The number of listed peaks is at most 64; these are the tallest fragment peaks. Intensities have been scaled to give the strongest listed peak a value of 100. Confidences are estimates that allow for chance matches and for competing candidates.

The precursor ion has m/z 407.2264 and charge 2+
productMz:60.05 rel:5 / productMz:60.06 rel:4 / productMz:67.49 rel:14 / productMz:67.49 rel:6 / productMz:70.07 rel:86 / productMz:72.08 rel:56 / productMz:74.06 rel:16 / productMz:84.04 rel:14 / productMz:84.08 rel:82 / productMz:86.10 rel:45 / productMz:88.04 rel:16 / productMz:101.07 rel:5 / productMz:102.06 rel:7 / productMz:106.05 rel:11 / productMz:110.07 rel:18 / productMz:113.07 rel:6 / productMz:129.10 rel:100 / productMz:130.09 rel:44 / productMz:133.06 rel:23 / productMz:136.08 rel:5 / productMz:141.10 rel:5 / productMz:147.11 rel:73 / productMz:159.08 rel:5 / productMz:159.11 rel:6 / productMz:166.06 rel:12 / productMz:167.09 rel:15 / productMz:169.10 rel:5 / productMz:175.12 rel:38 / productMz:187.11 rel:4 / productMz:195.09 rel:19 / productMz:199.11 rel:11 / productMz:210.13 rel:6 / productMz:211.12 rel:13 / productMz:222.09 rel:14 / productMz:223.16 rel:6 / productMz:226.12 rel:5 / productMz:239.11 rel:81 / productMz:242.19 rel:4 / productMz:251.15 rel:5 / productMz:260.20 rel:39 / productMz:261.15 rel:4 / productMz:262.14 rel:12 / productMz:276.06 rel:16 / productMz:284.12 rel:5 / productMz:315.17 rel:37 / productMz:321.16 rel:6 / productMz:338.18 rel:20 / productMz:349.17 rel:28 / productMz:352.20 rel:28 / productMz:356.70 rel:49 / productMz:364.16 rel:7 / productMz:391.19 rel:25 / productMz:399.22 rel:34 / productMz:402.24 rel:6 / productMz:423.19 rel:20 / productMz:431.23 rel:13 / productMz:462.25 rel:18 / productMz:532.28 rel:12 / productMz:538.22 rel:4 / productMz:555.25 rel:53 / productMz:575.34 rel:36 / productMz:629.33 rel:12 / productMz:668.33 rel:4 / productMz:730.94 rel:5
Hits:
1. THIISDK: 0.98
Calculated monoisotopic mass: 812.4392 Da
Mass error: -1.2 ppm
Share of listed intensity explained: 48%
Bonds covered: 6 of 6
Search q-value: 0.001
Fragment assignments: 60.05 (imm. S), 74.06 (a1), 84.08 (imm. K-17), 86.10 (imm. L/I), 88.04 (imm. D), 110.07 (imm. H), 129.10 (y1-18), 130.09 (y1-17), 147.11 (y1), 211.12 (a2), 239.11 (b2), 262.14 (y2), 349.17 (y3), 352.20 (b3), 356.70 (y6(2+)), 462.25 (y4), 575.34 (y5)

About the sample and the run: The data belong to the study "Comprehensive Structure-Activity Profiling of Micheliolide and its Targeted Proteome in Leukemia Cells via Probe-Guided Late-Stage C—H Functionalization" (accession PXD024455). The sample was sourced from Homo sapiens. The sample: strain: M9-ENL1; material: cell lysate; extract: neutravidin pull-down with biotinylated micheliolide probe. Protease: trypsin. Fragment spectra were generated by HCD and measured on Q Exactive Plus.